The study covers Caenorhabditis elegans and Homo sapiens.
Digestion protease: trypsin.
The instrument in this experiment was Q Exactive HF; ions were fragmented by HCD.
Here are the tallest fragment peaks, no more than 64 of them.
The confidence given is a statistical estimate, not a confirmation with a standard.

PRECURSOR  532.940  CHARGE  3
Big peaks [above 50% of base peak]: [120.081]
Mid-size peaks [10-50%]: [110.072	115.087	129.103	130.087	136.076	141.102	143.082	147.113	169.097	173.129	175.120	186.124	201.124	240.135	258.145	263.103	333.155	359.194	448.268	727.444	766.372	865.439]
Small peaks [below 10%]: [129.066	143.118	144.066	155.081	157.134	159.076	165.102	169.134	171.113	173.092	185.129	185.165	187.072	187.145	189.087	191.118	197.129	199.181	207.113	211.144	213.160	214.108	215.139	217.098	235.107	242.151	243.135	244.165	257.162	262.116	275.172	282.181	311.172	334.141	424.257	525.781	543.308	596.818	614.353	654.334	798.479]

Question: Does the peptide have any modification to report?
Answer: Yes, this peptide carries carbamidomethylation on K7.

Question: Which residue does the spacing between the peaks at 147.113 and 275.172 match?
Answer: The match is glutamine (Q): gap 128.059, residue mass 128.059.

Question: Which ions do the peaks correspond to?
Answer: y1 at 147.113, y2 at 275.172, y6 at 766.372, y7 at 865.439, y8 2+ at 525.781, y10 2+ at 596.818, y11 2+ at 654.334, b2 at 143.082, y1-H2O at 129.103, y1-NH3 at 130.087, y2-H2O at 257.162, y2-NH3 at 258.145, a2 at 115.087, AFD internal at 334.141, F immonium at 120.081

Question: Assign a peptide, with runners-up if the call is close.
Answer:
- AAFDAAK[Carbamidomethyl]VTENFQK 90%

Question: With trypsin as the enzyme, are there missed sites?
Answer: No missed sites.

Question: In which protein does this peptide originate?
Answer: Large ribosomal subunit protein eL14 (rpl-14, Q9XVE9, Caenorhabditis elegans), residues 75 to 88.

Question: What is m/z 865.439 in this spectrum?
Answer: m/z 865.439 is assigned as y7, that is, the last 7 residues (VTENFQK), charge 1+.